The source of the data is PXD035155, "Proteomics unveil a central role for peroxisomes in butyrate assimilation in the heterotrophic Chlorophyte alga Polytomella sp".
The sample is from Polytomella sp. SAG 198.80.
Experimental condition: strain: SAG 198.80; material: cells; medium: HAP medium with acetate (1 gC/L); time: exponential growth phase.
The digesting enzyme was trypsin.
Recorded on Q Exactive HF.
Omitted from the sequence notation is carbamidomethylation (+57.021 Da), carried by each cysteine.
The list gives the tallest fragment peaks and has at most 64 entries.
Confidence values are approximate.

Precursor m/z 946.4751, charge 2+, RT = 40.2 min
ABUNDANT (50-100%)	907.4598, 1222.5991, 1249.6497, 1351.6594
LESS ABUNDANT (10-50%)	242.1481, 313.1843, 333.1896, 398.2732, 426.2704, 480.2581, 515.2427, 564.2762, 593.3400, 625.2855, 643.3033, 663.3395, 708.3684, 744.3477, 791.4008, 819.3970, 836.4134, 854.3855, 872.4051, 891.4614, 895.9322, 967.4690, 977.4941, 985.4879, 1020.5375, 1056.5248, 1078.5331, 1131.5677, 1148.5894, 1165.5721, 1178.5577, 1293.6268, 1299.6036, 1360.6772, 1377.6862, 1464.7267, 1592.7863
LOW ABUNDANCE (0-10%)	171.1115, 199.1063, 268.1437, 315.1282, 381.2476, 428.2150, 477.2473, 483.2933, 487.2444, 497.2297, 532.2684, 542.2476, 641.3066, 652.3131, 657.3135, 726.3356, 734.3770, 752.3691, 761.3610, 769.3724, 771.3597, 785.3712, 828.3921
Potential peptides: {"TPTSQQTQIAQDIFWK": "95%"}
Calculated mass: 1890.9476 Da
Precursor mass error: -6.3 ppm
Intensity explained: 49%
Source protein: methionine--tRNA ligase (PPAR00522_LOCUS8870, A0A7S0UYL9)
Order not shown by the fragments: T1-P2, S4-Q5, W15-K16
Peak assignments:
- y2, 333.1896
- y3, 480.2581
- y4, 593.3400
- y5, 708.3684
- y7, 907.4598
- y8, 1020.5375
- y10, 1249.6497
- y13, 1592.7863
- b2, 199.1063
- b5, 515.2427
- b6, 643.3033
- b7, 744.3477
- b8, 872.4051
- b9, 985.4879
- b10, 1056.5248
- b12, 1299.6036
- y6-NH3, 819.3970
- y9-NH3, 1131.5677
- y11-NH3, 1360.6772
- b5-H2O, 497.2297
- b6-H2O, 625.2855
- b7-H2O, 726.3356
- b9-H2O, 967.4690
- a2, 171.1115
- a5, 487.2444
- QI internal, 242.1481
- QIA internal, 313.1843
- AQD internal, 315.1282